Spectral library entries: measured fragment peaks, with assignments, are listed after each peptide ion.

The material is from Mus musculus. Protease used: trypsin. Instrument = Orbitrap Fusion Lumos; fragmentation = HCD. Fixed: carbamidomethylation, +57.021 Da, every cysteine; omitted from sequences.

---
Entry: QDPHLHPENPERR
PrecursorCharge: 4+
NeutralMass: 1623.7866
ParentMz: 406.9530
msms:
  753.46: 11
  656.41: 17
  638.40: 18
  610.40: 12
  594.33: 14
  588.34: 37
  574.30: 36  # y9++
  555.36: 20
  539.33: 23
  517.76: 39  # y8++
  475.25: 28
  461.24: 18  # y11+++
  461.18: 15  # b4-NH3
  460.19: 10  # b4-H2O
  449.23: 100  # y7++
  428.89: 35  # y10+++
  425.22: 12
  402.95: 15  # prec-NH3++++ 13C
  402.70: 19  # prec-NH3++++
  402.45: 13  # prec-H2O++++
  400.70: 17  # y6++
  398.25: 37
  397.76: 20
  384.74: 23
  346.43: 11  # y11++++ 13C
  346.18: 16  # y11++++
  342.17: 18
  336.18: 22  # y5++
  299.82: 32  # y7+++
  251.15: 23  # internal HL
  235.12: 37  # internal PH
  229.14: 13
  226.08: 13  # b2-H2O
  223.16: 13  # internal HL-CO
  207.12: 11  # internal PH-CO
  181.06: 14
  175.12: 62  # y1
  166.11: 10  # y2++
  166.06: 12
  129.10: 35
Match confidence: very high, 99%

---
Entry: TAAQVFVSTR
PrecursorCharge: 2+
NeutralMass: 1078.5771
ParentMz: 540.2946
msms:
  978.54: 3  # y9
  907.50: 65  # y8
  890.47: 7  # y8-NH3
  880.41: 3
  867.43: 4
  836.46: 48  # y7
  819.44: 12  # y7-NH3
  708.40: 90  # y6
  673.38: 3
  609.33: 100  # y5
  471.26: 6  # b5
  469.28: 4
  462.27: 24  # y4
  454.24: 3
  453.24: 3  # b5-H2O
  427.23: 7
  409.73: 11  # y7-H2O++
  372.19: 17  # b4
  363.20: 23  # y3
  356.19: 7
  346.17: 4  # y3-NH3
  301.06: 3
  299.17: 7  # internal AQV
  285.16: 3
  271.14: 6  # internal AAQ
  261.15: 9
  247.14: 3  # internal VF
  244.16: 3
  244.13: 20  # b3
  226.12: 4  # b3-H2O
  210.03: 3
  200.10: 30  # internal AQ
  199.11: 4
  183.08: 6
  175.12: 6  # y1
  173.13: 3
  173.09: 63  # b2
  145.10: 46  # a2
  129.10: 3
  120.08: 3  # F immonium
Match confidence: very high, 99%